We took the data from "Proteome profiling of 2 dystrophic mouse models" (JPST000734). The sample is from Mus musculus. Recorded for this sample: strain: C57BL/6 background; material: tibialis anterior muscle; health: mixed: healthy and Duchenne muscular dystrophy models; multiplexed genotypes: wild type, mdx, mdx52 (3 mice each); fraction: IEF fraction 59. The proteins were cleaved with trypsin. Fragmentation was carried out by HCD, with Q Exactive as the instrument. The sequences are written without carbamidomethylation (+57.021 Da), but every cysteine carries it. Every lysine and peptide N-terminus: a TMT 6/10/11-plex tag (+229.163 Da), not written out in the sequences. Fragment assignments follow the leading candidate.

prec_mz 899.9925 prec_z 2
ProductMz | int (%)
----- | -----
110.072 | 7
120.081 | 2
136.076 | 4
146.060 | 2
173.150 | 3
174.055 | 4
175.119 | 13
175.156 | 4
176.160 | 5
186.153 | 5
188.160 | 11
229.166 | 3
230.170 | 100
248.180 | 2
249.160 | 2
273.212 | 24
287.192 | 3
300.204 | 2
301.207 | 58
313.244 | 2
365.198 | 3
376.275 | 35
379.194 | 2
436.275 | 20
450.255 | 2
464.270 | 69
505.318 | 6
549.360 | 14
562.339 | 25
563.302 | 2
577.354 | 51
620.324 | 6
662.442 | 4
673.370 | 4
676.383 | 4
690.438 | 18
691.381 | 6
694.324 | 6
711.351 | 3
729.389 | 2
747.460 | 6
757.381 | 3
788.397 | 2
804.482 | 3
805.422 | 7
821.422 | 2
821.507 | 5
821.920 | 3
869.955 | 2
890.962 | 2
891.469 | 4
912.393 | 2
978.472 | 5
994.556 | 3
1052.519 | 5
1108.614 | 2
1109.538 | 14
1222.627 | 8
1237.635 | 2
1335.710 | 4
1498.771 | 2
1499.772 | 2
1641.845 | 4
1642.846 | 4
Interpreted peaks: 376.28 [y1+]; 505.32 [y2+]; 562.34 [y3+]; 691.38 [y4+]; 805.42 [y5+]; 1052.52 [y7+]; 1109.54 [y8+]; 1222.63 [y9+]; 1335.71 [y10+]; 1498.77 [y11+]; 301.21 [b1+]; 464.27 [b2+]; 577.35 [b3+]; 690.44 [b4+]; 747.46 [b5+]; 804.48 [b6+]; 994.56 [b7+]; 1237.64 [b9+]; 673.37 [y4-H2O+]; 788.40 [y5-NH3+]; 978.47 [y6-NH3+]; 273.21 [a1+]; 436.28 [a2+]; 549.36 [a3+]; 662.44 [a4+]; 891.47 [precursor-NH3++]; 136.08 [immonium Y]; 230.17 [tag ion]; 1499.77 [y11+ isotope]
Top hit: AYLLGGW(+3.99)NEGEK (0.90)
Modifications: oxidation to kynurenine on W7
Mass error: +2.1 ppm
Bonds covered: 11 of 11
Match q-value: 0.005
From protein: Kelch-like protein 31 (Klhl31, G3X9D8)
Neutral mass: 1797.970 Da
Order not fixed by the main ion series: none